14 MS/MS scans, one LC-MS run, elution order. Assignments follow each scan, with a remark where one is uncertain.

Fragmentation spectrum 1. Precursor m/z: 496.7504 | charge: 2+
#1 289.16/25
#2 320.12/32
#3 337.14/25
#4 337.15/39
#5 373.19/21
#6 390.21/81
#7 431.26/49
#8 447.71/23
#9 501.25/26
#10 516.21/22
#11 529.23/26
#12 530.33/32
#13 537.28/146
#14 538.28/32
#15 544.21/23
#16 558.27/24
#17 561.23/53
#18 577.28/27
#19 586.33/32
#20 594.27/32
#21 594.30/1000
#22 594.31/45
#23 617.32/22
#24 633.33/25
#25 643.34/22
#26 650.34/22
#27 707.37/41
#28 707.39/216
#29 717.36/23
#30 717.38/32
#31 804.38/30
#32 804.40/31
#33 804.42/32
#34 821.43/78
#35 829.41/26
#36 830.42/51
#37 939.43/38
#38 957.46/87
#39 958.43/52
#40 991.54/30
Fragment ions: 289.16: y3, 373.19: y4-NH3, 390.21: y4, 537.28: y5, 577.28: y6-NH3, 594.30: y6, 707.39: y7, 804.40: y8-NH3, 821.43: y8
Call: GNNLGFTGGR
Estimated confidence: very high, 99%
Not ruled out: none found
Calculated monoisotopic mass: 991.4835 Da
Error: +2.7 ppm
Bond coverage: 6 of 9
Stretches of unproven order: G1-N2, G8-R10

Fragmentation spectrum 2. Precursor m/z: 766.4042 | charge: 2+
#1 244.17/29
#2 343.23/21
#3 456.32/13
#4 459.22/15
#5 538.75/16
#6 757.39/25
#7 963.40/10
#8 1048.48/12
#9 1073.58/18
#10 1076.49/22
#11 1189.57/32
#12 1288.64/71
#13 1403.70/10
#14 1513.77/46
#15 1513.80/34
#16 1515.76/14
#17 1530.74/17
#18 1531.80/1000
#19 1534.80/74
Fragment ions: 244.17: y2, 343.23: y3, 456.32: y4, 459.22: b4, 538.75: b11^2, 757.39: parent-H2O^2, 963.40: b10, 1073.58: y11, 1076.49: b11, 1189.57: b12, 1288.64: b13, 1403.70: y14, 1531.80: parent
Call: KNTDGSSSEGIIVPK
Estimated confidence: high, 90%
Not ruled out: none found
Calculated monoisotopic mass: 1530.7890 Da
Error: +3.2 ppm
Bond coverage: 6 of 14
Stretches of unproven order: N2-D4, G5-G10, P14-K15

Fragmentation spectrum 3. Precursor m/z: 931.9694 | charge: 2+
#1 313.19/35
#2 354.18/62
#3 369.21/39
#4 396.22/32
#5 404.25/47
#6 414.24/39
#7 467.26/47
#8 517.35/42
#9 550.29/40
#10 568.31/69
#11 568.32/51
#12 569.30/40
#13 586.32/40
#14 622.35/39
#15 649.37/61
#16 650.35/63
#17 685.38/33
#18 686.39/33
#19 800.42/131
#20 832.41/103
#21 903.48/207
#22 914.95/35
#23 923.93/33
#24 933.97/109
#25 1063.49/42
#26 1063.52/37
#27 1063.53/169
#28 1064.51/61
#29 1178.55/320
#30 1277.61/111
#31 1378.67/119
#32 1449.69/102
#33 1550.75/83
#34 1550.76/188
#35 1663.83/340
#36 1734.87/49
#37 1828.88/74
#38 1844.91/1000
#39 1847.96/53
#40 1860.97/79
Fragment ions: 313.19: b3, 396.22: b4-H2O, 404.25: y3, 414.24: b4, 467.26: b5-H2O, 517.35: y4, 568.31: b6-H2O, 569.30: b6-NH3, 586.32: b6, 685.38: b7, 800.42: b8, 832.41: y15^2, 903.48: y8, 1063.52: y9, 1178.55: y10, 1277.61: y11, 1378.67: y12, 1449.69: y13, 1550.75: y14, 1663.83: y15, 1734.87: y16
Call: QAITATVDC[Carbamidomethyl]PSSDITK[Formyl]K
Estimated confidence: moderate, 75%
Not ruled out: QAITATVDC[Carbamidomethyl]PSSDIT[Formyl]KK [very low, 15%]
Same sequence; the site is what is uncertain.

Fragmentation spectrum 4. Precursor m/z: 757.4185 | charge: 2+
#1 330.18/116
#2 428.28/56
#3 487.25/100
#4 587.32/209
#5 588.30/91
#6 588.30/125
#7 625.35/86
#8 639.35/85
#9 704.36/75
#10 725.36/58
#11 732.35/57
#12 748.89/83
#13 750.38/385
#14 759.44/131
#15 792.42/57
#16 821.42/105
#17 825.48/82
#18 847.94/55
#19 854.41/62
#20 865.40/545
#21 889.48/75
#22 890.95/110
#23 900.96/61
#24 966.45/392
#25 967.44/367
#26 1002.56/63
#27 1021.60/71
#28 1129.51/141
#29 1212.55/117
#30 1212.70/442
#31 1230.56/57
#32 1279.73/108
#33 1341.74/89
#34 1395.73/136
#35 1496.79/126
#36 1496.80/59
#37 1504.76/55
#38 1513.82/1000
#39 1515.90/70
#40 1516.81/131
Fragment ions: 625.35: b6, 704.36: y6, 889.48: y8, 1002.56: y9, 1212.70: y11, 1341.74: y12, 1513.82: parent
Call: TAEPLIGKEN[Deamidated]AITR
Estimated confidence: low, 55%
Not ruled out: none found

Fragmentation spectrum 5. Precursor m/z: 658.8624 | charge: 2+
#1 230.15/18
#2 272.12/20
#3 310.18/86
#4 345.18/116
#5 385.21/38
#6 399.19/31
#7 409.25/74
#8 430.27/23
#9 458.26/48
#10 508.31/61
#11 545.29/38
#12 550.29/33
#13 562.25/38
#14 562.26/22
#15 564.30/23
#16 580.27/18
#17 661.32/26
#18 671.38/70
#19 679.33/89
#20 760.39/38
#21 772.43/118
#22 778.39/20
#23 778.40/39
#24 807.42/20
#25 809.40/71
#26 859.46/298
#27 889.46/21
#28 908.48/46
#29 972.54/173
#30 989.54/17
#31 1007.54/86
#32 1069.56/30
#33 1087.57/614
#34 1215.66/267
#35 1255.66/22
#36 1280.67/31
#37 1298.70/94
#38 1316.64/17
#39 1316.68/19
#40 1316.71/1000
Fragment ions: 230.15: b2, 310.18: y2, 345.18: b3, 409.25: y3, 430.27: a4, 458.26: b4, 508.31: y4, 545.29: b5, 671.38: y5, 772.43: y6, 809.40: b7, 859.46: y7, 908.48: b8, 972.54: y8, 989.54: b9-H2O, 1007.54: b9, 1069.56: y9-H2O, 1087.57: y9, 1215.66: y10, 1316.71: parent
Call: TKDLSTYVVYK
Estimated confidence: very high, 99%
Not ruled out: none found
Calculated monoisotopic mass: 1315.7024 Da
Error: +6.0 ppm
Bond coverage: 9 of 10
Stretches of unproven order: Y10-K11

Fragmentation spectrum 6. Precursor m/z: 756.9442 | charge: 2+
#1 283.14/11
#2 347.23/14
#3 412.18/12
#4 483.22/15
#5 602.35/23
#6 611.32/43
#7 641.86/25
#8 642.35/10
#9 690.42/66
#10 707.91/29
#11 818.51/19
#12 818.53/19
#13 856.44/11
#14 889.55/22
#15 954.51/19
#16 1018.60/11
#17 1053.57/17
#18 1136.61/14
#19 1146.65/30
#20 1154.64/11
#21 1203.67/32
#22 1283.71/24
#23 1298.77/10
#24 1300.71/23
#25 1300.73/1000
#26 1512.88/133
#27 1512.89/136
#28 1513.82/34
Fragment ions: 283.14: internal-PGQ, 347.23: y3, 483.22: internal-PGQQ[Deamidated]A, 602.35: y11^2, 611.32: internal-PGQQ[Deamidated]AK, 641.86: y12-H2O^2, 642.35: y12-NH3^2, 690.42: y6, 818.51: y7, 889.55: y8, 1018.60: y9, 1146.65: y10, 1203.67: y11, 1283.71: y12-NH3, 1300.73: y12, 1512.88: parent
Call: VIPGQQ[Deamidated]AKPFVVTK
Estimated confidence: high, 95%
Not ruled out: none found
Calculated monoisotopic mass: 1511.8712 Da
Error: +1.8 ppm
Bond coverage: 8 of 13
Stretches of unproven order: V1-I2, P9-V11, V12-K14

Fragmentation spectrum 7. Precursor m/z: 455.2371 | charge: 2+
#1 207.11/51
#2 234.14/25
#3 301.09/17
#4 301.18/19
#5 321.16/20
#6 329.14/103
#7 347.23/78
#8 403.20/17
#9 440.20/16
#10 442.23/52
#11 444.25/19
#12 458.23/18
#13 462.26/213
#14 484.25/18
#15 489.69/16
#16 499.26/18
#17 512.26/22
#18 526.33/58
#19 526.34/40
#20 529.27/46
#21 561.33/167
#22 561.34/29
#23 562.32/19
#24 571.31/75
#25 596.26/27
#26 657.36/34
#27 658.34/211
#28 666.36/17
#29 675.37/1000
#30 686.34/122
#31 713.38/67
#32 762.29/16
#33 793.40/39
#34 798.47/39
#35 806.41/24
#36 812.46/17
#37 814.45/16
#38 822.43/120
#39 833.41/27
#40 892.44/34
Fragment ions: 207.11: a2, 234.14: y2, 321.16: a3, 329.14: internal-NVD, 347.23: y3, 403.20: y7-NH3^2, 444.25: y4-H2O, 462.26: y4, 561.33: y5, 657.36: y6-H2O, 658.34: y6-NH3, 675.37: y6, 822.43: y7
Call: SFNVDLSK
Estimated confidence: very high, 99%
Not ruled out: none found
Calculated monoisotopic mass: 908.4603 Da
Error: -0.8 ppm
Bond coverage: 6 of 7
Stretches of unproven order: S7-K8

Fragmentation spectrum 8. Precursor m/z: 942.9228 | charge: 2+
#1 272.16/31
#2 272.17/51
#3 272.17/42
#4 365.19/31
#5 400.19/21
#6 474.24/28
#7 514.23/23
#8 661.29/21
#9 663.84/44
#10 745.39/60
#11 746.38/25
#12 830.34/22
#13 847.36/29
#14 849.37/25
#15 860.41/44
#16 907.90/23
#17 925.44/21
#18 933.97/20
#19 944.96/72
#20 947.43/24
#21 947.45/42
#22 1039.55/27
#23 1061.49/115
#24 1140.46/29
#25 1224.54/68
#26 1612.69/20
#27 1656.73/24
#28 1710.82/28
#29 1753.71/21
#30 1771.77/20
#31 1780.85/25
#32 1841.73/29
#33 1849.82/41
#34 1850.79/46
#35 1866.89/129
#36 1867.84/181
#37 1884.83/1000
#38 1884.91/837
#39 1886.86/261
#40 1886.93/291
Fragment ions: 272.17: y2, 400.19: b5, 474.24: y4, 514.23: b6, 661.29: b7, 745.39: y7, 849.37: y16-NH3^2, 860.41: y8, 947.43: y9, 1061.49: y10, 1140.46: b11, 1224.54: y11, 1753.71: y17-H2O, 1771.77: y17, 1884.83: parent
Call: LGGGN[Deamidated]NFYNSN[Deamidated]GTLSDPR
Estimated confidence: low, 60%
Not ruled out: LGGGNN[Deamidated]FYNSN[Deamidated]GTLSDPR [very low, 10%]
Same sequence; the site is what is uncertain.

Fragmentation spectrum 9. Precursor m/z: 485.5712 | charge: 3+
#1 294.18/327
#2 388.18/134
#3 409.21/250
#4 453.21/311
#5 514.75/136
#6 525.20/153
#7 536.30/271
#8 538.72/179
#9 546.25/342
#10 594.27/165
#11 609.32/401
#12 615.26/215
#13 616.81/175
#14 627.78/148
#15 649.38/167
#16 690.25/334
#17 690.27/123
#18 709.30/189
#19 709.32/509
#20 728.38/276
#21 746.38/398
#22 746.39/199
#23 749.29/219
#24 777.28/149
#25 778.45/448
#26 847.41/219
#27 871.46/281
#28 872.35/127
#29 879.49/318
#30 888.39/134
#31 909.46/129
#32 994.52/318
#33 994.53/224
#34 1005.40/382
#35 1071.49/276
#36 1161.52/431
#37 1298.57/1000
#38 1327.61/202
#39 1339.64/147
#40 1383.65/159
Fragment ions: 294.18: y2, 409.21: y3, 453.21: internal-HSLD, 514.75: b9-H2O^2, 525.20: internal-T[Dehydrated]DYY, 546.25: b5, 594.27: y9^2, 609.32: y5, 709.32: b6, 728.38: y6-H2O, 746.38: y6, 909.46: y7, 1161.52: b10, 1383.65: y11
Call: ALT[Dehydrated]DYYHSLDFK
Estimated confidence: moderate, 80%
Not ruled out: none found

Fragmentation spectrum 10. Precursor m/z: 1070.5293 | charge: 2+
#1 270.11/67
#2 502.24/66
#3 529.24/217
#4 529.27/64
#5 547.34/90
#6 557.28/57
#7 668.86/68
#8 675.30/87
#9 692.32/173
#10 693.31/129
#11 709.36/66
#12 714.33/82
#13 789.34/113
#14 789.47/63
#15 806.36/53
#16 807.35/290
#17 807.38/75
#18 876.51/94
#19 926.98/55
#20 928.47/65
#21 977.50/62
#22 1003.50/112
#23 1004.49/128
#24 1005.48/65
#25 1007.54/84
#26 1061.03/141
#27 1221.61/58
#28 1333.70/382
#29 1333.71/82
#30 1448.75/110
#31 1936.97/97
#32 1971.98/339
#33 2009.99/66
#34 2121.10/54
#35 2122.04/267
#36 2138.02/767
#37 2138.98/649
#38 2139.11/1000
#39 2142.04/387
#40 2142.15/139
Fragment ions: 270.11: b3-H2O, 529.27: b5, 547.34: y5, 675.30: b6-NH3, 692.32: b6, 789.34: b7-H2O, 789.47: y7, 807.35: b7, 876.51: y8, 926.98: y16^2, 977.50: y17^2, 1004.49: y18-NH3^2, 1007.54: y9, 1333.70: y12, 1448.75: y13, 1936.97: y17-NH3
Call: DATLQYN[Deamidated]PQTMSELSTLVK
Estimated confidence: high, 90%
Not ruled out: none found
Calculated monoisotopic mass: 2139.0406 Da
Error: +1.6 ppm
Bond coverage: 9 of 18
Stretches of unproven order: D1-A2, L4-Q5, P8-T10, E13-L14, S15-K19

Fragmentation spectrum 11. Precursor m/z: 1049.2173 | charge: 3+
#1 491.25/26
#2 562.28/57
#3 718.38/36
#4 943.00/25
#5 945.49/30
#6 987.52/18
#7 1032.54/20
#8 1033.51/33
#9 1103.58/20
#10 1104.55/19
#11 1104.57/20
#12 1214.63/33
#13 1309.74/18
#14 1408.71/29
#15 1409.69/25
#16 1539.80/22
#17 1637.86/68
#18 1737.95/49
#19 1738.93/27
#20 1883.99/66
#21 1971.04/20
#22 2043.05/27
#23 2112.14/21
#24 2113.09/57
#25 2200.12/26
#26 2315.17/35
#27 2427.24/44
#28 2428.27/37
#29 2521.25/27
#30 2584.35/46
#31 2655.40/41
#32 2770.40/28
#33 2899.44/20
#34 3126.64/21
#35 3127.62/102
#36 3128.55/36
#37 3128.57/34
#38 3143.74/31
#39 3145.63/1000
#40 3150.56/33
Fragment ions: 491.25: y4, 562.28: y5, 718.38: y7, 943.00: b17^2, 945.49: y9, 1032.54: y10, 1103.58: y11, 1104.55: y21-NH3^2, 1214.63: b23^2, 1309.74: b12, 1408.71: y14, 1539.80: b14, 1737.95: b16, 2043.05: b19, 2315.17: b22, 2428.27: b23, 2584.35: b25, 2655.40: b26, 2770.40: b27, 3145.63: parent
Call: IKPSTVHSAFQIDN[Deamidated]VVFSAASNLGVADQTK
Estimated confidence: low, 40%
Not ruled out: IKPSTVHSAFQIDNVVFSAASN[Deamidated]LGVADQTK [very low, 15%]; IKPSTVHSAFQIDNVVFSAASNLGVADQTK isolated at M+1 [very low, 10%]; IKPSTVHSAFQ[Deamidated]IDNVVFSAASNLGVADQTK [very low, 5%]

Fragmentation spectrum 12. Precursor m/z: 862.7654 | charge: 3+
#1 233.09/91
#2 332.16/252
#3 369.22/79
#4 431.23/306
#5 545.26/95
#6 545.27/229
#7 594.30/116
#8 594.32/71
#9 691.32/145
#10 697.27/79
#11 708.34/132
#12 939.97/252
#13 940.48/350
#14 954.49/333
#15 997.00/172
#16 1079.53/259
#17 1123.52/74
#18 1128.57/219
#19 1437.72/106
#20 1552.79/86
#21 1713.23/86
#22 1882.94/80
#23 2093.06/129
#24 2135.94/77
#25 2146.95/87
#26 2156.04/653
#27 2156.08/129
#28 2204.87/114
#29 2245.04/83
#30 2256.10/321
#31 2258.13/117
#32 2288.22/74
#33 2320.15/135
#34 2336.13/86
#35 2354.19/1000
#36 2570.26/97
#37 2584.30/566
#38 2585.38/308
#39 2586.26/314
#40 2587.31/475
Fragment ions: 233.09: b2, 332.16: b3, 431.23: b4, 545.27: y4, 594.30: b5, 691.32: b6-NH3, 708.34: b6, 939.97: y15^2, 940.48: y15^2 M+1, 997.00: y16^2, 2156.04: y17, 2354.19: y19, 2586.26: parent
Call: TMVVYNPDITNYIVRFDPN[Deamidated]WK
Estimated confidence: moderate, 65%
Not ruled out: none found

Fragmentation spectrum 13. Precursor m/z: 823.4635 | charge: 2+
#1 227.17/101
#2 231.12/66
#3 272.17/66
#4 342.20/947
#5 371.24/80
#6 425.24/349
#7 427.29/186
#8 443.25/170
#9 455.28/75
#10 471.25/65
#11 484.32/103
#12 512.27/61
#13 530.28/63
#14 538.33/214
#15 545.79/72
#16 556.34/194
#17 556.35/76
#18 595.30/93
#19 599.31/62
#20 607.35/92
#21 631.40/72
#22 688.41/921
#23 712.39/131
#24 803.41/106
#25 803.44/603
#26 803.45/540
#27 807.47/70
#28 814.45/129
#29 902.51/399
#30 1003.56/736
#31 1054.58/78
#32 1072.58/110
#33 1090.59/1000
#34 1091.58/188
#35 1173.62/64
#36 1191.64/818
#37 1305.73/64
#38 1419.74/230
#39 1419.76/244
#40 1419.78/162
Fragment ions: 227.17: b2, 272.17: y2, 342.20: b3, 371.24: y3, 427.29: a4, 443.25: y8-NH3^2, 455.28: b4, 484.32: y4, 538.33: b5-H2O, 545.79: y10^2, 556.34: b5, 631.40: y5, 688.41: y6, 803.44: y7, 814.45: parent-H2O^2, 902.51: y8, 1003.56: y9, 1072.58: y10-H2O, 1090.59: y10, 1173.62: y11-H2O, 1191.64: y11, 1419.74: y13
Call: ILDLTSTVDGFLVPR
Estimated confidence: very high, 99%
Not ruled out: none found
Calculated monoisotopic mass: 1644.9087 Da
Error: +2.3 ppm
Bond coverage: 12 of 14
Stretches of unproven order: P14-R15

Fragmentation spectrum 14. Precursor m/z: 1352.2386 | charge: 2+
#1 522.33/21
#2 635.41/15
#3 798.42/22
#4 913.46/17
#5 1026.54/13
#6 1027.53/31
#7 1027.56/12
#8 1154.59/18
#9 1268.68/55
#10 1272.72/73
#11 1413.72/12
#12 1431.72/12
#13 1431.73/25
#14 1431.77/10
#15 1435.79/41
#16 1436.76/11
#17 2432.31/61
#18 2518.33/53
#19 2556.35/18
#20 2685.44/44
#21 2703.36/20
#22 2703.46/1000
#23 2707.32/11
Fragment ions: 522.33: y4, 635.41: y5, 798.42: b8, 913.46: b9, 1026.54: b10, 1027.53: b10 M+1, 1154.59: b11, 1272.72: y11, 1413.72: b13-NH3, 1435.79: y12, 2518.33: y22, 2556.35: b23
Call: LASPSTQLDIQIYPNPVTEILYVK isolated at M+1
Estimated confidence: low, 40%
Not ruled out: LASPSTQLDIQ[Deamidated]IYPNPVTEILYVK [low, 40%]
The extra dalton could be deamidation or an isotope peak.

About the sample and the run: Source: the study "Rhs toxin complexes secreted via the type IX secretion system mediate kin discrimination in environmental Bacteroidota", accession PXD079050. The sample was prepared from Chryseobacterium nematophagum. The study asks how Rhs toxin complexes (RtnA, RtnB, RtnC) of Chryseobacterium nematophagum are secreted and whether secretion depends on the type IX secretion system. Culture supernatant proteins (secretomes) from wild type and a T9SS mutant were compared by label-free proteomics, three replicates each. Experimental condition: material: culture supernatant (secreted proteins); genotype: wild type; time: overnight culture; extract: TCA precipitation. Peptides were generated by digestion with trypsin. Data were collected on timsTOF HT.